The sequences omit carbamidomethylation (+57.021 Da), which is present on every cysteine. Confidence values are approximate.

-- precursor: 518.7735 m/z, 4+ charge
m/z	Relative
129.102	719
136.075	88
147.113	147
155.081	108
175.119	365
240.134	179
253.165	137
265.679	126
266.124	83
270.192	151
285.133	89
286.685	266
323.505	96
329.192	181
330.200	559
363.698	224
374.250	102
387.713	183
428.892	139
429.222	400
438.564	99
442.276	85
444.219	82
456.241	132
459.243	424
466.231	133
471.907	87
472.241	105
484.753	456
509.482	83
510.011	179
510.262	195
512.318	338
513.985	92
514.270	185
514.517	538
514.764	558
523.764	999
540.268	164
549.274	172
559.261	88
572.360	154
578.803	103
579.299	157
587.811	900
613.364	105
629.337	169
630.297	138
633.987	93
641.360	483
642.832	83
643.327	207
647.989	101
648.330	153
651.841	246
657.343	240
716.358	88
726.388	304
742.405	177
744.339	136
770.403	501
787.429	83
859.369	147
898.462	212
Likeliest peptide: LRLEEEQKEEEERKAR
Est. probability: 0.99
Monoisotopic mass: 2071.0658 Da | Error: -0.4 ppm | Bond coverage: 11 of 15 | Stretches of unproven order: L1-R2, L3-E4, K14-A15
Assignments:
y1+ 175.119
b2-NH3+ 253.165
y4++ 265.679
b2+ 270.192
y5++ 330.200
y3+ 374.250
y7++ 459.243
b4+ 512.318
parent-H2O++++ 514.270
parent-NH3++++ 514.517
y8-H2O++ 514.764
y8++ 523.764
y9-H2O++ 578.803
y9-NH3++ 579.299
y9++ 587.811
a5+ 613.364
b5+ 641.360
y10-NH3++ 643.327
y10++ 651.841
y11++ 716.358
a6+ 742.405
b6+ 770.403
b7+ 898.462

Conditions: The sample material stems from Homo sapiens. Experimental condition: clinical group: histologically normal; time: fetal; material: testis; extract: basic reversed-phase peptide fractionation; method: basic reversed-phase fractionation, LTQ Orbitrap Elite; fraction: 07. The digestion used trypsin. Fragmentation by HCD.